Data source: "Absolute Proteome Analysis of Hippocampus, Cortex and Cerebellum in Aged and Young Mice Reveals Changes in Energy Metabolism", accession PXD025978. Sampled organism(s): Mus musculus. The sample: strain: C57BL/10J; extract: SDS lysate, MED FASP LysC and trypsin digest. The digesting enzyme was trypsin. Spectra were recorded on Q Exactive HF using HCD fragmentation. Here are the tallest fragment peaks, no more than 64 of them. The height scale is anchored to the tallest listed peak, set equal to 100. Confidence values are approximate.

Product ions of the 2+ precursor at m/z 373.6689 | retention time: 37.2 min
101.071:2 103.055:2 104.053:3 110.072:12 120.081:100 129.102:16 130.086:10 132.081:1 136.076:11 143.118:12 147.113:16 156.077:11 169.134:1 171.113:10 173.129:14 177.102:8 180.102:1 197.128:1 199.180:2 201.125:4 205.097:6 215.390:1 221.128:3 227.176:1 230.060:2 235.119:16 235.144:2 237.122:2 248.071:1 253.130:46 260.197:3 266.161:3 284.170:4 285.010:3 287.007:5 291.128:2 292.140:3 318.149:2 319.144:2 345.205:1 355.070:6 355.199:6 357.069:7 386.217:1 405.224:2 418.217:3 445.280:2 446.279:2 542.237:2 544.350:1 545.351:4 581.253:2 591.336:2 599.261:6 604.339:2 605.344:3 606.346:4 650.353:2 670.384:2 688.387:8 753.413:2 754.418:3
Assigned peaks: 120.081 = Imm-F; 253.130 = y2; 235.119 = y2-H2O; 110.072 = Imm-H; 156.077 = y1; 177.102 = a2; 599.261 = y6; 205.097 = b2; 581.253 = y6-H2O; 291.128 = y6-H2O^2+; 542.237 = y5; 230.060 = GSC-H2O internal; 169.134 = VP-CO internal; 248.071 = GSC internal; 197.128 = VP internal
Suggested sequence: FGSCVPH (fairly high)
Modifications: none
Explained intensity: 51%
Cleavages seen: 4 of 6
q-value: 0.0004
Observed mass: 745.323 Da
Specificity: one end was not made by the enzyme